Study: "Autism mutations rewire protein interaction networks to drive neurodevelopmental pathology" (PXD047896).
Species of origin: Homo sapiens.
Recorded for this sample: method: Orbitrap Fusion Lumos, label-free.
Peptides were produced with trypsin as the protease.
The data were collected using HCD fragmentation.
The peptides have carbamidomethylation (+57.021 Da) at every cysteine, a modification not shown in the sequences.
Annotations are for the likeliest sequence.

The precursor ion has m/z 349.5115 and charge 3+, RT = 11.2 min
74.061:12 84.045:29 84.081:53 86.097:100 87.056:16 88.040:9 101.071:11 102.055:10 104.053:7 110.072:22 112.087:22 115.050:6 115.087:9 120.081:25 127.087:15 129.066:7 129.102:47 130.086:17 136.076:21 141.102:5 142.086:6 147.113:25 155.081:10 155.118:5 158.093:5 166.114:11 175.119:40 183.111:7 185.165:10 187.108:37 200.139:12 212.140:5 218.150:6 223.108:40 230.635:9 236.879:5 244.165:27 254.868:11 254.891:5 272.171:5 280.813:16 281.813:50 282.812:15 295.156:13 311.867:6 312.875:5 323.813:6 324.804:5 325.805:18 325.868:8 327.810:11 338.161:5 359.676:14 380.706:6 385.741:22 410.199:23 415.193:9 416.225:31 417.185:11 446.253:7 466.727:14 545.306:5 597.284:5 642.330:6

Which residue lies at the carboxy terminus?
R (arginine).

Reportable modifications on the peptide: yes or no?
Nope.

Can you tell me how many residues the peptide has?
8 amino acid residues.

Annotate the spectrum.
- y1 +R, 175.119
- y2^2+ +R, 166.114
- y3^2+ +E, 230.635
- y4^2+ +E, 295.156
- y5^2+ +E, 359.676
- y6^2+ +T, 410.199
- y1-17, 158.093
- a1, 87.056
- a2, 200.139
- int. EER, 415.193
- immonium T, 74.061
- immonium E-18, 84.045
- immonium L/I, 86.097
- immonium E, 102.055
- immonium R-17, 112.087

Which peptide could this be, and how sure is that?
NLTEEERR
Reliability: near certain

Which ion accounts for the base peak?
Peak m/z 86.097 -> immonium L/I: the immonium ion of leucine or isoleucine.

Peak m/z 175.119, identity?
m/z 175.119 corresponds to y1, i.e. the last residue (R), charge 1+.

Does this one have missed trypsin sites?
Missed after R7; count 1.

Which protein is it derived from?
Microfibrillar-associated protein 1 (MFAP1, P55081), residues 309 to 316.